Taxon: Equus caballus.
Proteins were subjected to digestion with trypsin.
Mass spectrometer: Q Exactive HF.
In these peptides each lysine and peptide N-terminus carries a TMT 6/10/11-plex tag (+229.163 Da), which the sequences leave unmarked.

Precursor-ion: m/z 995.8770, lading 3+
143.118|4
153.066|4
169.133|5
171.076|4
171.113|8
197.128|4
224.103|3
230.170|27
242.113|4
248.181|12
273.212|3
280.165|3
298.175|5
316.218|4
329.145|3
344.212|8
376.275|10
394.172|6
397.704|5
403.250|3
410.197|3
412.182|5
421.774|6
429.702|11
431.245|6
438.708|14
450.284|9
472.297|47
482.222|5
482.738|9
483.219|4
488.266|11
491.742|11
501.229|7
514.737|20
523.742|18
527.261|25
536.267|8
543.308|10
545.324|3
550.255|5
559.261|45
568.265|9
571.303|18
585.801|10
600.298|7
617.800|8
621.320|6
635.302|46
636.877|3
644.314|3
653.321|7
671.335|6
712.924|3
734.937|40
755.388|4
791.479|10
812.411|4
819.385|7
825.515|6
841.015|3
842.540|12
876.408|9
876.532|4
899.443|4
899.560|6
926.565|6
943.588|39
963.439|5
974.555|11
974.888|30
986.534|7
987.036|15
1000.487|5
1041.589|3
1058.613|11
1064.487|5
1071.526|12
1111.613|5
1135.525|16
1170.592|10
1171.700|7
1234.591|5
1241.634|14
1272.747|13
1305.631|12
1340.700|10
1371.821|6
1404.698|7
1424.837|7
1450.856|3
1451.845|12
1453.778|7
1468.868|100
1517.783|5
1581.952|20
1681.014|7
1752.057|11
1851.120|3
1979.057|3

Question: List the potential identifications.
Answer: NSGM[+15.9949]PSGSTAVAVLPVTLDTPVNRK
How sure: 99%

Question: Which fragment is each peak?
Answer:
m/z 376.275: y1
m/z 842.540: y5
m/z 421.774: y5(2+)
m/z 943.588: y6
m/z 472.297: y6(2+)
m/z 1058.613: y7
m/z 1171.700: y8
m/z 1272.747: y9
m/z 636.877: y9(2+)
m/z 1371.821: y10
m/z 1468.868: y11
m/z 734.937: y11(2+)
m/z 1581.952: y12
m/z 791.479: y12(2+)
m/z 1681.014: y13
m/z 841.015: y13(2+)
m/z 1752.057: y14
m/z 876.532: y14(2+)
m/z 1851.120: y15
m/z 344.212: b1
m/z 431.245: b2
m/z 488.266: b3
m/z 635.302: b4
m/z 819.385: b6
m/z 876.408: b7
m/z 963.439: b8
m/z 1064.487: b9
m/z 1135.525: b10
m/z 1234.591: b11
m/z 1305.631: b12
m/z 1404.698: b13
m/z 1517.783: b14
m/z 825.515: y5-NH3
m/z 926.565: y6-NH3
m/z 1041.589: y7-NH3
m/z 1450.856: y11-H2O
m/z 1451.845: y11-NH3
m/z 571.303: b4-CH4SO
m/z 755.388: b6-CH4SO
m/z 812.411: b7-CH4SO
m/z 899.443: b8-CH4SO
m/z 1000.487: b9-CH4SO
m/z 1071.526: b10-CH4SO
m/z 1170.592: b11-CH4SO
m/z 1241.634: b12-CH4SO
m/z 1340.700: b13-CH4SO
m/z 1453.778: b14-CH4SO
m/z 1979.057: b19-CH4SO
m/z 316.218: a1
m/z 403.250: a2
m/z 974.555: precursor-CH4SO(3+)
m/z 143.118: internal AV-CO
m/z 169.133: internal PV-CO
m/z 171.113: internal AV
m/z 197.128: internal PV
m/z 224.103: internal PSG-H2O
m/z 242.113: internal PSG
m/z 280.165: internal PVT-H2O
m/z 298.175: internal PVT
m/z 329.145: internal PSGS
m/z 501.229: internal PSGSTA
m/z 230.170: whole tag
m/z 974.888: precursor-CH4SO(3+)+i

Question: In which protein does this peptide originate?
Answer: Dihydropteridine reductase (QDPR, A0A9L0RIL5), residues 149 to 173.

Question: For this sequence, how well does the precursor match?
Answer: Expected m/z 995.8863; deviation -9.3 ppm.

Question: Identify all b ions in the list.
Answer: b1, b2, b3, b4, b6, b7, b8, b9, b10, b11, b12, b13 and b14.